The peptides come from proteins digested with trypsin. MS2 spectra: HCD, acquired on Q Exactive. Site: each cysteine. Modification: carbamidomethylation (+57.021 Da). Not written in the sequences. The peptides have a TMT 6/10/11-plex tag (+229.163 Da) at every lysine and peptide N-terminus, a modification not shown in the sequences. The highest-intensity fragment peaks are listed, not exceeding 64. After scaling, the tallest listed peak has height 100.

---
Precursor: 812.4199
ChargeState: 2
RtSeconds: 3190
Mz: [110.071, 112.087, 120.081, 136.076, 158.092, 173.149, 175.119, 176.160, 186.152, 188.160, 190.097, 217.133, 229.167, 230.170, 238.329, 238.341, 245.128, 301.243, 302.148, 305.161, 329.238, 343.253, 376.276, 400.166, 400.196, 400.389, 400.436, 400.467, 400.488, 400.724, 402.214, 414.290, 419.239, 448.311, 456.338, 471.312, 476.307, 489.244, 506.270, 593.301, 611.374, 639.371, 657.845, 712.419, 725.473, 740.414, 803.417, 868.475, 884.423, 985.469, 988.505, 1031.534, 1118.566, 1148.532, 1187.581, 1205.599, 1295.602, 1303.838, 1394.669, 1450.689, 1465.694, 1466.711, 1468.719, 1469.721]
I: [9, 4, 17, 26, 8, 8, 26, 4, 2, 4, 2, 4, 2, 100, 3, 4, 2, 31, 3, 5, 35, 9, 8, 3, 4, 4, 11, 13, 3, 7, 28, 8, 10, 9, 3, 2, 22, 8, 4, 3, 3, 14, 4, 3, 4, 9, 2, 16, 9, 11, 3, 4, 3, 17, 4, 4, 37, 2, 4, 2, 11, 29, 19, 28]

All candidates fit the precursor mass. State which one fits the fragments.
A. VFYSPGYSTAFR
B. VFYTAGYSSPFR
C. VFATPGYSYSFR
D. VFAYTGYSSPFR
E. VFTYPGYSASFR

Candidate B.

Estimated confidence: confident
Fragment matches: y_1 175.119, y_3 419.239, y_4 506.270, y_5 593.301, y_8 884.423, y_9 985.469, y_10 1148.532, y_11 1295.602, b_1 329.238, b_2 476.307, b_3 639.371, b_4 740.414, b_6 868.475, b_7 1031.534, b_8 1118.566, b_9 1205.599, y_1-NH3 158.092, y_2-NH3 305.161, y_3-NH3 402.214, y_4-NH3 489.244, b_9-H2O 1187.581, a_1 301.243, a_2 448.311, a_3 611.374, a_4 712.419, prec-H2O++ 803.417, internal PF-CO 217.133, internal PF 245.128, imm. R-NH3 112.087, imm. F 120.081, imm. Y 136.076, cleaved tag 230.170